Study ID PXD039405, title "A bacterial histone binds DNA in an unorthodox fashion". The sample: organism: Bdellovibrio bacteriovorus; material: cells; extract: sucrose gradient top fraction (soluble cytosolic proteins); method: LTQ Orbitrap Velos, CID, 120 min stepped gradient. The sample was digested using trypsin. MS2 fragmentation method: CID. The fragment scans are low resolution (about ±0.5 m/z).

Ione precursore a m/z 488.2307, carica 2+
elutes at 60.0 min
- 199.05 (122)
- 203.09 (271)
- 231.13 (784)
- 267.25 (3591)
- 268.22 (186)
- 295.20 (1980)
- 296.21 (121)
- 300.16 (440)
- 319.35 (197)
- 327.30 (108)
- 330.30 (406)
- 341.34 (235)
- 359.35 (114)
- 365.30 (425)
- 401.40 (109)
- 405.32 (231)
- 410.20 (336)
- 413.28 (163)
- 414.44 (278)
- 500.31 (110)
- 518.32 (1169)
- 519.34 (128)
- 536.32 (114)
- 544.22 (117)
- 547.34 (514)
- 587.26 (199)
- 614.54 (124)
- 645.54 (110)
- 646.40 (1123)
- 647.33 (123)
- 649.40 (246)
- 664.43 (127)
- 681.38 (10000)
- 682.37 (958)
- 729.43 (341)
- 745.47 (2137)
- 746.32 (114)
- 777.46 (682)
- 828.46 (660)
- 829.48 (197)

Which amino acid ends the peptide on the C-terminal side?
It is lysine (K).

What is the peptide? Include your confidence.
FFYENQK
Posterior probability: 99%

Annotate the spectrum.
267.25,a2
295.20,b2
341.34,y5^2
518.32,y4
519.34,y4 isotope
681.38,y5
682.37,y5 isotope
828.46,y6